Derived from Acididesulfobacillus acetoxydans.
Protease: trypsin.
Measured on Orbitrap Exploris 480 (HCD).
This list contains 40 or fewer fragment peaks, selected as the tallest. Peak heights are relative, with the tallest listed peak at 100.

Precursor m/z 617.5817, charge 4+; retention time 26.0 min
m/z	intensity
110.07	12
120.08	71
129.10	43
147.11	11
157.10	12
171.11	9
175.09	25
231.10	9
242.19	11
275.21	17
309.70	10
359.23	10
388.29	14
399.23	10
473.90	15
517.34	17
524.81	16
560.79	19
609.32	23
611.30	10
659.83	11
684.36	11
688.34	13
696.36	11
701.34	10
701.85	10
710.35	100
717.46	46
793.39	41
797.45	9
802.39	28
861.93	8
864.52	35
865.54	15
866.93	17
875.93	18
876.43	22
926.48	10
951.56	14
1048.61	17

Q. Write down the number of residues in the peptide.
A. A total of 21 residues.

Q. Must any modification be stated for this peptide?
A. Yes, modified as follows: oxidation on W12.

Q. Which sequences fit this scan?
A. TPKLDELEHGPW[+15.9949]PSFVTEIKK [0.85]

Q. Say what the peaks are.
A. b12++ (710.35), imm F (120.08), y6 (717.46), y1-H2O (129.10), b14-H2O++ (793.39), y7 (864.52), b14++ (802.39), b11++ (609.32), b15++ isotope (876.43), b10++ (560.79), b15++ (875.93), y2 (275.21), b15-H2O++ (866.93), y9 (1048.61), y4 (517.34), y9++ (524.81), b12+++ (473.90), y8 (951.56), y3 (388.29), imm H (110.07), b6 (684.36), y1 (147.11), KL internal (242.19), b12-H2O++ isotope (701.85), b12-H2O++ (701.34), y6++ (359.23), y5++ (309.70), b8 (926.48), b7++ (399.23), b7 (797.45), TE internal (231.10), a2 (171.11)

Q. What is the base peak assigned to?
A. The ion at m/z 710.35 is b12++, corresponding to the first 12 residues (TPKLDELEHGPW), charge 2+.